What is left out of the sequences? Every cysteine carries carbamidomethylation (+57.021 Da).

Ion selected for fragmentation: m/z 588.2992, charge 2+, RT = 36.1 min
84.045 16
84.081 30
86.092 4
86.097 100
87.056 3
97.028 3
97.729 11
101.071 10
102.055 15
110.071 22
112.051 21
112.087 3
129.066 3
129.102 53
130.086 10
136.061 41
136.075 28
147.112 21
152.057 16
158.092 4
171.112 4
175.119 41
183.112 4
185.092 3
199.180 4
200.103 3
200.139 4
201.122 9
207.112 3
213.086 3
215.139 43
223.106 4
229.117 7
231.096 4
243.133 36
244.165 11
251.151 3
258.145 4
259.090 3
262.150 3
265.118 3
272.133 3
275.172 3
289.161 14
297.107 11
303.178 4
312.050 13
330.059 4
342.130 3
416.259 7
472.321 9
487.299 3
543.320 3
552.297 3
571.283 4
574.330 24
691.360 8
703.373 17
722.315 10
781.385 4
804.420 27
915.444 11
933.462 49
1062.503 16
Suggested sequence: IEETESALQR
Confidence: secure, 99%
Modifications: none | Elemental formula: C48H82N14O20 | Monoisotopic mass: 1174.5830 Da | Mass error: +0.7 ppm | Matched intensity: 50% | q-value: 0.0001 | Taxon: Mus musculus | Precursor neutral mass: 1174.584 Da
Fragment assignments: y1 +R at 175.119, y2 +Q at 303.178, y3 +L at 416.259, y4 +A at 487.299, y5 +S at 574.330, y6 +E at 703.373, y7 +T at 804.420, y8 +E at 933.462, y9 +E at 1062.503, b2 +IE at 243.133, y1-NH3 at 158.092, y8-H2O at 915.444, a2 at 215.139, int ET-H2O at 213.086, int ET at 231.096, int EE at 259.090, Imm-E-H2O at 84.045, Imm-L/I at 86.097, Imm-Q at 101.071, Imm-E at 102.055, Imm-R-NH3 at 112.087

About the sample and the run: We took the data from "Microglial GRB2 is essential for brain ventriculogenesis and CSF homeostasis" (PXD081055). Sample: Mus musculus. The protease used was trypsin. Instrument: Q Exactive Plus; fragmentation: HCD.